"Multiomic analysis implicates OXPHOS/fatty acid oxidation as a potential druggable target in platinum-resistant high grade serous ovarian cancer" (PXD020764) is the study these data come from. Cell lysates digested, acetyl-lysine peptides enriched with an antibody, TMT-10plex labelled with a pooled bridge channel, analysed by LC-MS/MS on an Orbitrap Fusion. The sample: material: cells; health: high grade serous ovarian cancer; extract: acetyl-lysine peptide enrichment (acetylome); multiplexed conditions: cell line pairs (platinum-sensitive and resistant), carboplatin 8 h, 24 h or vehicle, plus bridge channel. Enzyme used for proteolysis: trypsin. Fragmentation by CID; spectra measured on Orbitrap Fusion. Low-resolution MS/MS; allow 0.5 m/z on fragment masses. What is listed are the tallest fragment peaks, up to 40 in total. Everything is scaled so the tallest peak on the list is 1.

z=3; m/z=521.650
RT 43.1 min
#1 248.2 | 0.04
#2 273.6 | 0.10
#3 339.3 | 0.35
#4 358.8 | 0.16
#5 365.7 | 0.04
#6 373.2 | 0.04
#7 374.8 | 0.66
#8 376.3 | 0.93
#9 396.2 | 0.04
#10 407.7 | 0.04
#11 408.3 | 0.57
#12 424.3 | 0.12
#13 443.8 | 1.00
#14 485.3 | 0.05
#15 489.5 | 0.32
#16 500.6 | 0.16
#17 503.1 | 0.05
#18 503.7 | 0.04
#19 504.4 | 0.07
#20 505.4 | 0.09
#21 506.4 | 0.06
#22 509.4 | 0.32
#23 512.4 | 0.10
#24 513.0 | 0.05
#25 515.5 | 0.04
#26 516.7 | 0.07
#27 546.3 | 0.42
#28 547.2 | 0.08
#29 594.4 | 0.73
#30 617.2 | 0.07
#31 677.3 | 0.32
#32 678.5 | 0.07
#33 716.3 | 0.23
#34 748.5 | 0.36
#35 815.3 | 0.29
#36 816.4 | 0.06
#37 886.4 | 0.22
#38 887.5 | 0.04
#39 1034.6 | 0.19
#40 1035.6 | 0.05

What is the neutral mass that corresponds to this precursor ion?
By the relation M = (m/z − 1.00728) × 3, M is 1561.928 Da.

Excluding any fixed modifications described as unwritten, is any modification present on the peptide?
Yes, it is modified: a TMT 6/10/11-plex tag on the N-terminus, acetylation on K9 and a TMT 6/10/11-plex tag on K10.

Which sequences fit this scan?
[+229.1629]-TTGQVVAMK[+42.0106]K[+229.1629]
ID confidence: 0.99

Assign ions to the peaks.
376.3 y1, 546.3 y2, 273.6 y2^2, 677.3 y3, 339.3 y3^2, 748.5 y4, 374.8 y4^2, 424.3 y5^2, 617.2 b4, 716.3 b5, 358.8 b5^2, 815.3 b6, 408.3 b6^2, 886.4 b7, 443.8 b7^2, 509.4 b8^2, 594.4 b9^2, 500.6 b8-18^2 or b8-17^2, 515.5 precursor-18^3, 547.2 y2 13C, 678.5 y3 13C, 816.4 b6 13C, 887.5 b7 13C

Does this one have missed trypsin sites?
No, none.

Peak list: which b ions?
b4, b5, b6, b7, b8 and b9.